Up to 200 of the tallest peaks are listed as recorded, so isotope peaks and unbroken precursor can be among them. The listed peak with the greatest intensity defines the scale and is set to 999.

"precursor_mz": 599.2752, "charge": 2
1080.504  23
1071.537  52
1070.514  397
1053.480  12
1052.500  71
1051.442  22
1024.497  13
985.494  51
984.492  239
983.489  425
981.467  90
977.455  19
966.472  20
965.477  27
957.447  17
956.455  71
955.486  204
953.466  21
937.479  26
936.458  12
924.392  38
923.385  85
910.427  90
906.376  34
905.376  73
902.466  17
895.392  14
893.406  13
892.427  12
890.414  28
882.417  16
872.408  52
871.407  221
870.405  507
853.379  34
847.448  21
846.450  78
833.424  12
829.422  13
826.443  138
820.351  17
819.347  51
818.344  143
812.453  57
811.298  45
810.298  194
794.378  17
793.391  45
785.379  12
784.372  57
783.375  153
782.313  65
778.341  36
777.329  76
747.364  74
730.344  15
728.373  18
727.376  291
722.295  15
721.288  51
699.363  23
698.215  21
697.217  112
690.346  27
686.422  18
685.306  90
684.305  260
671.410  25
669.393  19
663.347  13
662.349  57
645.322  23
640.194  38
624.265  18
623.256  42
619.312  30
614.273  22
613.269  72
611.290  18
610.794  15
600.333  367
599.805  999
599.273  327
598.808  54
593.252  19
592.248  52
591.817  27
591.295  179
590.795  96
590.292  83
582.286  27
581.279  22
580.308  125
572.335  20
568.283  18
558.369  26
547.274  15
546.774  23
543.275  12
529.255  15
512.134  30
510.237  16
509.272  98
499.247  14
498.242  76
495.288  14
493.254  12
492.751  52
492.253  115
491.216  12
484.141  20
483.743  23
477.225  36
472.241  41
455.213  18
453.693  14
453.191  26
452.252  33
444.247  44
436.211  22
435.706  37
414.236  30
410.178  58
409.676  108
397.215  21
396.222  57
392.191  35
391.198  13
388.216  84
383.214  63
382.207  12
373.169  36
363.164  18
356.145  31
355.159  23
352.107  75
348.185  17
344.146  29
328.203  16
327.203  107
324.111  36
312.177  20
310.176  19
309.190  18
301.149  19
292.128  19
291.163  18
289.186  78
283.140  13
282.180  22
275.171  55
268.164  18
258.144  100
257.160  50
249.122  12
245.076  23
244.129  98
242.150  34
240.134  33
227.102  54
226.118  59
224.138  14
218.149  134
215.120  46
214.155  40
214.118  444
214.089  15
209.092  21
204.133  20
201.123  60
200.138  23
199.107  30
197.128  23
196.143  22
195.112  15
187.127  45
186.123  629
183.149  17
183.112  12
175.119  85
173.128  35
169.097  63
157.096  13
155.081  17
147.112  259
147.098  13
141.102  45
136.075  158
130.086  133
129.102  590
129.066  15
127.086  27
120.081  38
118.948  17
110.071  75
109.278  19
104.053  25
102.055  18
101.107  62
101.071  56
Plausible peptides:
1. C(pyrocam)AHC(cam)QGLIQK 0.75
2. another sequence or form 0.25
Ions assigned: y1 (147.112), y2 (275.171), y6 (686.422), y7 (846.450), y8 2+ (492.253), b3 (352.107), b4 (512.134), b5 (640.194), b6 (697.217), b7 (810.298), b8 (923.385), b9 (1051.442), y1-H2O (129.102), y1-NH3 (130.086), y2-H2O (257.160), y2-NH3 (258.144), y6-NH3 (669.393), y7-NH3 (829.422), y8-NH3 2+ (483.743), b8-H2O (905.376), b8-H2O 2+ (453.191), a3 (324.111), a4 (484.141), a8 (895.392), precursor 2+ (599.273), imm. Q (101.071), imm. K (101.107), imm. H (110.071), b8-H2O 2+ 13C (453.693), y8 2+ 13C (492.751), y8 2+ 13C2 (493.254), b6 13C (698.215), b7 13C (811.298), y7 13C (847.448), b8-H2O 13C (906.376), b8 13C (924.392)

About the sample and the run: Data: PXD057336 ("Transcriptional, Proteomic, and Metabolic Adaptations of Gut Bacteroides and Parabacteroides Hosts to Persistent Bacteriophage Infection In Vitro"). The protease used was trypsin. Fragmentation was carried out by HCD, with Orbitrap Exploris 480 as the instrument.